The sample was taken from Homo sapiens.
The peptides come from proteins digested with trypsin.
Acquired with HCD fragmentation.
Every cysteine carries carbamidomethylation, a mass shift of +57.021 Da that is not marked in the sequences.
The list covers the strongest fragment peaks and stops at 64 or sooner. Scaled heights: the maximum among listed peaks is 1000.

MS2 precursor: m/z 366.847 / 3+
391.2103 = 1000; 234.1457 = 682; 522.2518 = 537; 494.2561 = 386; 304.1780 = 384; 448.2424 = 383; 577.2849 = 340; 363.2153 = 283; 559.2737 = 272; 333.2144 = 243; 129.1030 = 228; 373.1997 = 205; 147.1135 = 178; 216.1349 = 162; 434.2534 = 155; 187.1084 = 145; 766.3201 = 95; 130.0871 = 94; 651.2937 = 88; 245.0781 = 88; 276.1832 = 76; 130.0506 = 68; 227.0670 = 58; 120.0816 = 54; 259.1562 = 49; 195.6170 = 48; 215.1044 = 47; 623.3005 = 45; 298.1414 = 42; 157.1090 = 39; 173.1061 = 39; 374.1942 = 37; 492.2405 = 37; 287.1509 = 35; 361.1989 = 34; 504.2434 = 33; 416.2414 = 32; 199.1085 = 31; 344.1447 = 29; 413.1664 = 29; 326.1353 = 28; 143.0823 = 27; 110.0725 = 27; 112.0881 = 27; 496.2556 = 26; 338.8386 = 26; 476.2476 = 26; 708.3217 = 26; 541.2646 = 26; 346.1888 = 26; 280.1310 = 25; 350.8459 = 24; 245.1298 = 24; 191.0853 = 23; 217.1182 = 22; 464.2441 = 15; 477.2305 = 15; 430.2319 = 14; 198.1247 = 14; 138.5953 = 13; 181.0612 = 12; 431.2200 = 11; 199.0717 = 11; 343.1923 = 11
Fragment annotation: y1+ (147.1135) | y2+ (234.1457) | y3+ (333.2144) | y4+ (448.2424) | y5+ (577.2849) | y6+ (708.3217) | b2+ (304.1780) | b3+ (391.2103) | b4+ (522.2518) | b5+ (651.2937) | b6+ (766.3201) | y1-H2O+ (129.1030) | y1-NH3+ (130.0871) | y2-H2O+ (216.1349) | y2-NH3+ (217.1182) | y4-H2O+ (430.2319) | y4-NH3+ (431.2200) | y5-H2O+ (559.2737) | b2-NH3+ (287.1509) | b3-H2O+ (373.1997) | b4-H2O+ (504.2434) | a2+ (276.1832) | a3+ (363.2153) | a4+ (494.2561) | a5+ (623.3005) | internal VS (187.1084) | internal DV (215.1044) | internal ED-H2O (227.0670) | internal ED (245.0781) | internal EDV-H2O (326.1353) | internal EDV (344.1447) | imm(R-NH3) (112.0881) | imm(F) (120.0816)
Best candidate: RFSMEDVSK
Chance of being right: 0.99
Mods: none
Explained intensity: 86%
Source protein: Cyclin-dependent kinase 18 (CDK18, Q07002)
Protein positions: 87-95
Organism: Homo sapiens
Order not fixed by the main ion series: R1-F2